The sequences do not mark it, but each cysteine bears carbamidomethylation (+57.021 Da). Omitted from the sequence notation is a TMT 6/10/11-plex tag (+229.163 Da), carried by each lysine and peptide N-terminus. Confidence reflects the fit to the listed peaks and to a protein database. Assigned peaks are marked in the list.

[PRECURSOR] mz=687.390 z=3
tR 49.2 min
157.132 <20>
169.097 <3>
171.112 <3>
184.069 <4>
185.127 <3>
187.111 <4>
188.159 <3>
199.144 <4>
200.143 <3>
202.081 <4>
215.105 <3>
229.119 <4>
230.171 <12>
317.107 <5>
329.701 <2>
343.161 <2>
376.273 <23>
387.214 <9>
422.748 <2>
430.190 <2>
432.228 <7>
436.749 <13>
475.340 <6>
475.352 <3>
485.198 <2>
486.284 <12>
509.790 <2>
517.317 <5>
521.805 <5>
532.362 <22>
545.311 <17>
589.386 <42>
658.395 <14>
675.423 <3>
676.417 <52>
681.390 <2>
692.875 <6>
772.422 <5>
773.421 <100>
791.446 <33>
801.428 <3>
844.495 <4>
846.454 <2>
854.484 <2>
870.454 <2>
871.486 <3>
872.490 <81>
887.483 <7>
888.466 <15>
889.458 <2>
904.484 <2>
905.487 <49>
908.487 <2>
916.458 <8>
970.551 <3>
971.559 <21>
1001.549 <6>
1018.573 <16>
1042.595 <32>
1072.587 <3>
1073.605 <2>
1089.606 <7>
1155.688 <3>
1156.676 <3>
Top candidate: unassigned

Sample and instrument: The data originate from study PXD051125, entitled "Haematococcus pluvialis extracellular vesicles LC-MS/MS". Recorded for this sample: organism: Haematococcus pluvialis; material: extracellular vesicles from culture medium; treatment: high light (350 µmol/m2/s) and sodium acetate (45 mM) stress; extract: exosome protein extraction kit, tryptic peptides; method: TMT labelling, HPLC fractionation, LC-MS/MS. Cleaved with trypsin.